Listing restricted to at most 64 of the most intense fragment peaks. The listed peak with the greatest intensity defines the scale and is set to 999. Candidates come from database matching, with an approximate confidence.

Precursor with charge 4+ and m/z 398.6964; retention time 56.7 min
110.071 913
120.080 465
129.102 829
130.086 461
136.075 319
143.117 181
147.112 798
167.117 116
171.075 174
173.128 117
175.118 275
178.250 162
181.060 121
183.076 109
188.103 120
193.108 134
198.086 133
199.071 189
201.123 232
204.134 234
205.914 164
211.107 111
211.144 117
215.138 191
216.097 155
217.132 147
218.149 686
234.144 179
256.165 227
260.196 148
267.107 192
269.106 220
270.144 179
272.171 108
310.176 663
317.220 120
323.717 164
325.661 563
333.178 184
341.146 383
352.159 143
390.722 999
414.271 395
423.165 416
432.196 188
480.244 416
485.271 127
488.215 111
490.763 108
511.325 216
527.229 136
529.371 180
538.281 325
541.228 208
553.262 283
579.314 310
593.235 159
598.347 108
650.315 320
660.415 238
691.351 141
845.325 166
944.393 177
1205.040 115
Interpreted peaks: 110.071 = Imm-H, 129.102 = y1-H2O, 130.086 = y1-NH3, 136.075 = Imm-Y, 147.112 = y1, 204.134 = y2, 256.165 = y5^2+, 267.107 = b2, 317.220 = y3, 352.159 = HDV internal, 414.271 = y4, 423.165 = b6^2+, 511.325 = y5, 541.228 = b8^2+, 593.235 = b4, 845.325 = b6, 944.393 = b7
Rank 1: HEYYHDVHPPLGK - very strong, 99%
Mods: none
Calculated monoisotopic mass: 1590.7579 Da
Mass error: -0.9 ppm
Matched intensity: 35%
Bonds covered: 9 of 12
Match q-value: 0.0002
Measured neutral mass: 1590.756 Da

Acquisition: Protease used: trypsin. Fragmented using HCD.